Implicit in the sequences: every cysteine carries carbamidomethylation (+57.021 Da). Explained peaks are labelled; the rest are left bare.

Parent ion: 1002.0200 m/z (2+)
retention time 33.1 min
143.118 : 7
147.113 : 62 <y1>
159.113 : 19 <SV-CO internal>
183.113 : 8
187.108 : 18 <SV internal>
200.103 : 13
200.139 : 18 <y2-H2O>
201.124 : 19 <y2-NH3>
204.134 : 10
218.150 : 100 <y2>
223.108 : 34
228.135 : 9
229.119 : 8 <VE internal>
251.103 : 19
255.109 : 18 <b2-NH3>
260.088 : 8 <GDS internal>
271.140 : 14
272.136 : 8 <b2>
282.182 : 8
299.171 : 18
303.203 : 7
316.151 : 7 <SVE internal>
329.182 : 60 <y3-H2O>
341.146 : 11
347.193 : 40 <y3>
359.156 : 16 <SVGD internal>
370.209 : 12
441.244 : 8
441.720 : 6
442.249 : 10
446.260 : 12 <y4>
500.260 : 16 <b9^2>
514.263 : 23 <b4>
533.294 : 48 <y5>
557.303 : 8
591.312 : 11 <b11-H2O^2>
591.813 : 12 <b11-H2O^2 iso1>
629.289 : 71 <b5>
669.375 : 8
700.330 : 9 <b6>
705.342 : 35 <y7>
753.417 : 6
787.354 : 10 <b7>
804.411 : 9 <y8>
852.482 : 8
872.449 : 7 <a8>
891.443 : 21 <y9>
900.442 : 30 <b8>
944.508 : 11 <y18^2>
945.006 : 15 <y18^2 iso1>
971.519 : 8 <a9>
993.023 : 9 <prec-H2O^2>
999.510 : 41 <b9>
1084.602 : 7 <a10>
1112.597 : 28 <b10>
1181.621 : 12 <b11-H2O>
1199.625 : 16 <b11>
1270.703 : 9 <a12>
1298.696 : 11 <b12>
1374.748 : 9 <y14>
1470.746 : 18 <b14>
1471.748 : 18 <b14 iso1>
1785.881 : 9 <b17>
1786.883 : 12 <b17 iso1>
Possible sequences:
- DRIEDASLVLSVGDSVEAK (prob. 99%)
Calculated mass: 2002.0219 Da | Error: +1.8 ppm | Share of listed intensity explained: 81% | Bonds covered: 16 of 18 | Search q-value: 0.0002 | Source protein: 30S ribosomal protein S1 (rpsA, A0A191W300) | Location: 486-504 | Organism: Vibrio anguillarum | Precursor neutral mass: 2002.025 Da | Order not shown by the fragments: I3-E4, G13-D14

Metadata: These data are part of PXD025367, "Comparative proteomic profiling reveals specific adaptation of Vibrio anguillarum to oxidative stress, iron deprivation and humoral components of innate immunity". The sample was prepared from Vibrio anguillarum. The digestion used trypsin. The instrument was Q Exactive, and the fragmentation method was HCD.